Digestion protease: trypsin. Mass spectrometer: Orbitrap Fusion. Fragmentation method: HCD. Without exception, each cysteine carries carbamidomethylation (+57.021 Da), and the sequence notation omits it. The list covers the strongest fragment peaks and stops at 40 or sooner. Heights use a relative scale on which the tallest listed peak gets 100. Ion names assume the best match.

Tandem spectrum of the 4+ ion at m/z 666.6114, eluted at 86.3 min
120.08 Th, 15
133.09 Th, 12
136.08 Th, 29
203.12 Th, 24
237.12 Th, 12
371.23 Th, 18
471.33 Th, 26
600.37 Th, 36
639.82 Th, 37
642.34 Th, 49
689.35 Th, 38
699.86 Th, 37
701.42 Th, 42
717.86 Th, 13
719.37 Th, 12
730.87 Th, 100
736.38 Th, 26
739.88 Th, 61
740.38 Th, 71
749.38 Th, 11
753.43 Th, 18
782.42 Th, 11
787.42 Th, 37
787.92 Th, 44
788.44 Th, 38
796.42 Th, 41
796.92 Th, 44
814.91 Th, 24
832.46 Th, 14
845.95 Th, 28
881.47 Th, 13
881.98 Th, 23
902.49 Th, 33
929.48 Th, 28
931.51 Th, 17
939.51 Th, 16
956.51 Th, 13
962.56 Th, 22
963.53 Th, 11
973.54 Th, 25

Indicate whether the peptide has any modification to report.
Yes. The peptide carries the following: a heavy SILAC label on R2, a heavy SILAC label on R22 and a SILAC label on K23.

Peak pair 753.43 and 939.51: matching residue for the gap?
Spacing 186.08 -> tryptophan (W), residue mass 186.08.

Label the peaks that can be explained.
ion	m/z
y4	471.33
y5	600.37
y6	701.42
y7	788.44
y8	902.49
y9	973.54
b6	753.43
b7	939.51
b10(2+)	639.82
b11(2+)	689.35
b12(2+)	739.88
b13(2+)	796.42
b14(2+)	845.95
b15(2+)	881.47
y9-NH3	956.51
b12-H2O(2+)	730.87
b13-H2O(2+)	787.42
b13-NH3(2+)	787.92
b16-H2O(2+)	929.48
imm(Y)	136.08
b12(2+) isotope	740.38
b13(2+) isotope	796.92
b15(2+) isotope	881.98

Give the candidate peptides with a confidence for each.
VR(+6)YTQVWSHDVTIVANSTEASR(+6)K(+4) - 0.99

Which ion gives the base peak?
m/z: 730.87 | Ion: b12-H2O(2+) | Description: the first 12 residues (VRYTQVWSHDVT), charge 2+ after loss of water

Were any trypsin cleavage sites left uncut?
None.

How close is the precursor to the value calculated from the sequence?
The error is -0.1 ppm relative to the theoretical m/z of 666.6115.

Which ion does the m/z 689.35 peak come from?
The peak at m/z 689.35 is the ion b11(2+), which here means the first 11 residues (VRYTQVWSHDV), charge 2+.